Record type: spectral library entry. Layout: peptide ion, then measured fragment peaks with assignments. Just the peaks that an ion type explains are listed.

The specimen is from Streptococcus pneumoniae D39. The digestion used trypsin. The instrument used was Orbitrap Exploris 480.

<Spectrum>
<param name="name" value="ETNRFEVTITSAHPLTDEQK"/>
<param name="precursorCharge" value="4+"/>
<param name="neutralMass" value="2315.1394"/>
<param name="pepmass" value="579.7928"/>
<ions>
<Peak moz="242.121" intensity="8" annotation="b4-H2O^2"/>
<Peak moz="275.174" intensity="7" annotation="y2"/>
<Peak moz="296.136" intensity="9" annotation="int SAH"/>
<Peak moz="386.208" intensity="9" annotation="y3-H2O"/>
<Peak moz="483.234" intensity="23" annotation="b4-H2O"/>
<Peak moz="563.277" intensity="8" annotation="y10^2"/>
<Peak moz="613.805" intensity="48" annotation="y11^2"/>
<Peak moz="620.286" intensity="14" annotation="y5"/>
<Peak moz="630.305" intensity="24" annotation="b5-H2O"/>
<Peak moz="670.346" intensity="25" annotation="y12^2"/>
<Peak moz="720.867" intensity="15" annotation="y13^2"/>
<Peak moz="759.341" intensity="62" annotation="b6-H2O"/>
<Peak moz="777.351" intensity="49" annotation="b6"/>
<Peak moz="830.424" intensity="100" annotation="y7"/>
<Peak moz="858.414" intensity="14" annotation="b7-H2O"/>
<Peak moz="876.422" intensity="19" annotation="b7"/>
<Peak moz="959.465" intensity="12" annotation="b8-H2O"/>
<Peak moz="967.498" intensity="15" annotation="y8"/>
<Peak moz="977.473" intensity="15" annotation="b8"/>
<Peak moz="1038.529" intensity="11" annotation="y9"/>
<Peak moz="1125.557" intensity="11" annotation="y10"/>
</ions>
</Spectrum>
Conf.: 99%

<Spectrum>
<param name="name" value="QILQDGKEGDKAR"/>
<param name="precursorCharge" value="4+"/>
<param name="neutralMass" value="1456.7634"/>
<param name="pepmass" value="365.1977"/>
<ions>
<Peak moz="175.119" intensity="19" annotation="y1"/>
<Peak moz="186.125" intensity="18" annotation="int GK"/>
<Peak moz="187.630" intensity="10" annotation="y3^2"/>
<Peak moz="214.155" intensity="14" annotation="a2"/>
<Peak moz="224.140" intensity="23" annotation="b2-H2O"/>
<Peak moz="242.150" intensity="11" annotation="b2"/>
<Peak moz="246.155" intensity="53" annotation="y2"/>
<Peak moz="273.654" intensity="25" annotation="y5^2"/>
<Peak moz="287.491" intensity="51" annotation="y8^3"/>
<Peak moz="329.168" intensity="35" annotation="y6-H2O^2"/>
<Peak moz="337.220" intensity="14" annotation="b3-H2O"/>
<Peak moz="338.174" intensity="13" annotation="y6^2"/>
<Peak moz="357.175" intensity="13" annotation="int LQD"/>
<Peak moz="360.694" intensity="13" annotation="parent-H2O^4"/>
<Peak moz="360.947" intensity="22" annotation="parent-H2O^4 M+1"/>
<Peak moz="374.249" intensity="41" annotation="y3"/>
<Peak moz="402.223" intensity="12" annotation="y7^2"/>
<Peak moz="406.215" intensity="15" annotation="y11^3"/>
<Peak moz="430.732" intensity="56" annotation="y8^2"/>
<Peak moz="488.245" intensity="70" annotation="y9^2"/>
<Peak moz="543.272" intensity="28" annotation="y10-H2O^2"/>
<Peak moz="543.764" intensity="100" annotation="y10-NH3^2"/>
<Peak moz="546.302" intensity="33" annotation="y5"/>
<Peak moz="552.277" intensity="27" annotation="y10^2"/>
<Peak moz="580.312" intensity="13" annotation="b5-H2O"/>
<Peak moz="675.339" intensity="62" annotation="y6"/>
<Peak moz="860.457" intensity="11" annotation="y8"/>
</ions>
</Spectrum>
Conf.: 99%

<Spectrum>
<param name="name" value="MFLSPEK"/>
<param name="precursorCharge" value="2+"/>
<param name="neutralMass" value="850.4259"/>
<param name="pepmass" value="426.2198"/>
<ions>
<Peak moz="102.055" intensity="6" annotation="imm E"/>
<Peak moz="104.053" intensity="100" annotation="imm M"/>
<Peak moz="120.081" intensity="49" annotation="imm F"/>
<Peak moz="129.102" intensity="43" annotation="y1-H2O"/>
<Peak moz="130.086" intensity="15" annotation="y1-NH3"/>
<Peak moz="147.113" intensity="28" annotation="y1"/>
<Peak moz="199.107" intensity="6" annotation="int PE-CO"/>
<Peak moz="227.102" intensity="18" annotation="int PE"/>
<Peak moz="251.121" intensity="90" annotation="a2"/>
<Peak moz="258.146" intensity="5" annotation="y2-H2O"/>
<Peak moz="261.161" intensity="6" annotation="int FL"/>
<Peak moz="276.156" intensity="7" annotation="y2"/>
<Peak moz="279.116" intensity="19" annotation="b2"/>
<Peak moz="314.136" intensity="7" annotation="int SPE"/>
<Peak moz="355.199" intensity="5" annotation="y3-H2O"/>
<Peak moz="373.208" intensity="90" annotation="y3"/>
<Peak moz="442.233" intensity="9" annotation="y4-H2O"/>
<Peak moz="460.240" intensity="60" annotation="y4"/>
<Peak moz="555.317" intensity="9" annotation="y5-H2O"/>
<Peak moz="573.323" intensity="43" annotation="y5"/>
<Peak moz="720.393" intensity="51" annotation="y6"/>
</ions>
</Spectrum>
Conf.: 99%